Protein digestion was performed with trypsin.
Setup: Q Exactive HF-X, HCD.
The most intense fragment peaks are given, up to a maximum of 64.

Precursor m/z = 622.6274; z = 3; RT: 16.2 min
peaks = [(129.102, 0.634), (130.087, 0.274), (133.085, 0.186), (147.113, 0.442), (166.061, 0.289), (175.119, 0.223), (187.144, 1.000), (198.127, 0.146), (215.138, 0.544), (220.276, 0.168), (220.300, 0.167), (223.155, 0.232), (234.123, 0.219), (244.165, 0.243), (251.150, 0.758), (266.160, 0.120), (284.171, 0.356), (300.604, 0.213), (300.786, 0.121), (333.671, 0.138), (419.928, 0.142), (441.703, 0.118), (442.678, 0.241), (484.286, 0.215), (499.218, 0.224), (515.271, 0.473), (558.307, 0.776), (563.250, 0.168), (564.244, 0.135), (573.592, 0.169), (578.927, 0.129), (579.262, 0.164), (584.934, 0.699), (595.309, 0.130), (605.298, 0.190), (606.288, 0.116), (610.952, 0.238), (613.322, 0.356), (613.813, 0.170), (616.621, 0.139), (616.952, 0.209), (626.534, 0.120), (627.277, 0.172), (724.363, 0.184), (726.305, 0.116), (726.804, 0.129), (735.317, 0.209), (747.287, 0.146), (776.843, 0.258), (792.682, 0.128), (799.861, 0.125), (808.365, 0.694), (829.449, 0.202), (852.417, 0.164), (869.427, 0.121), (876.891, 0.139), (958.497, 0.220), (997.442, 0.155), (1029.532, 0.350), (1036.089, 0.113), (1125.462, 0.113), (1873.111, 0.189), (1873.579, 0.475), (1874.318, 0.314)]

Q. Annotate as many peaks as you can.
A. b2 251.150, y15^3 584.934, y14^2 808.365, y1-H2O 129.102, y1 147.113, y2 284.171, y5 613.322, y1-NH3 130.087, a2 223.155, b9^2 499.218, y4 484.286, b13^2 735.317, precursor-NH3^3 616.952, y6-NH3 724.363, b11^2 627.277, b10^2 563.250, y7-NH3 852.417, b9 997.442, y15^2 876.891, precursor-H2O^3 616.621, b6^2 333.671, y5-H2O 595.309, b13-NH3^2 726.804, y14-NH3^2 799.861, y2-H2O 266.160, b8^2 441.703, b13-H2O^2 726.305

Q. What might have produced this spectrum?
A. LHGRSDESDQQESLHK (prob. 0.99)